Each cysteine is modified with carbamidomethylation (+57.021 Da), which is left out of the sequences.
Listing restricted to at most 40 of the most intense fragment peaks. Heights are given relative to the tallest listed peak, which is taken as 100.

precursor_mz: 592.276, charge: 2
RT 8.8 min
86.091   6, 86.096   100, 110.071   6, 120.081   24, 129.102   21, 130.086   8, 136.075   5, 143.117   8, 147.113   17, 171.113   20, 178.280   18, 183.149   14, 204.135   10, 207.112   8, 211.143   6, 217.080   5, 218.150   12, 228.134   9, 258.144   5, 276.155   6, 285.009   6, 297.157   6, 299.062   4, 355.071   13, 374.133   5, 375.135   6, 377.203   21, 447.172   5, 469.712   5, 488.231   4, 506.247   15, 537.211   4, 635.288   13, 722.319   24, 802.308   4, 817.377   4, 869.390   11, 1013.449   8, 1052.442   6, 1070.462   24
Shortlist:
#1 IGGSFSEETEK	0.99
Modified residues: none | Elemental formula: C50H78N12O21 | Calculated monoisotopic mass: 1182.5404 Da | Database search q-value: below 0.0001 | From protein: Lysyl oxidase homolog 2 (LOXL2, Q9Y4K0) | Location: 748-758 | Precursor neutral mass: 1182.537 Da
Interpreted peaks:
86.096,immonium L/I
120.081,immonium F
129.102,y1-18
130.086,y1-17
143.117,a2
147.113,y1
171.113,b2
217.080,int(SE)
228.134,b3
258.144,y2-18
276.155,y2
297.157,b4-18
377.203,y3
447.172,int(SEET)
469.712,y8-18^2
488.231,y4-18
506.247,y4
635.288,y5
722.319,y6
869.390,y7
1013.449,y9
1052.442,y10-18
1070.462,y10

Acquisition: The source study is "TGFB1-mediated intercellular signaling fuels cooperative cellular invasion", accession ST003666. Source organism: Homo sapiens. Sample details: material: conditioned medium; strain: leader subpopulation. Cleavage enzyme: trypsin. Fragmentation by HCD; spectra measured on Thermo Orbitrap Fusion Lumos Tribrid.